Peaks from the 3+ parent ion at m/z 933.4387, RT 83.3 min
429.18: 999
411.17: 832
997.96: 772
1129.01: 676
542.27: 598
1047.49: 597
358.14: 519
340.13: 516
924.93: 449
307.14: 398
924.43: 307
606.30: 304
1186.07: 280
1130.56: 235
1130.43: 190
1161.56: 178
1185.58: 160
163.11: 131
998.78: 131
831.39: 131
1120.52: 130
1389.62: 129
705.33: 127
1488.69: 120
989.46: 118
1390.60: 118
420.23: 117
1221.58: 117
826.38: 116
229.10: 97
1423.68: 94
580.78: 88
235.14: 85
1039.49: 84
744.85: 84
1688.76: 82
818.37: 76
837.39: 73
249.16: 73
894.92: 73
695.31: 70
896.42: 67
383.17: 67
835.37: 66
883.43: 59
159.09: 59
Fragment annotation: 307.14 = y2, 420.23 = y3, 606.30 = y4, 835.37 = y6, 1161.56 = y9, 1423.68 = y11, 831.39 = y13^2, 924.43 = y15^2, 997.96 = y16^2, 1047.49 = y17^2, 1129.01 = y18^2, 1185.58 = y19^2, 358.14 = b3, 429.18 = b4, 542.27 = b5, 705.33 = b6, 1039.49 = b18^2, 989.46 = y16-NH3^2, 1120.52 = y18-NH3^2, 340.13 = b3-H2O, 411.17 = b4-H2O, 229.10 = a2, 159.09 = imm(W)
Putative IDs:
- C[Pyro-carbamidomethyl]ITALYVFGETHFDRGINDWLC[Carbamidomethyl]K - 70%
Neutral mass: 2797.294 Da

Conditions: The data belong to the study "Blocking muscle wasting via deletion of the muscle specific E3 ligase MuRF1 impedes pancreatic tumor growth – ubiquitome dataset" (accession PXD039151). This sample is of Mus musculus origin. Conditions of this sample: material: tibialis anterior muscle (pooled); extract: diGly (K-ε-GG) ubiquitin remnant peptide enrichment. Enzyme used for proteolysis: trypsin. MS/MS on Orbitrap Fusion Lumos, fragmentation by HCD.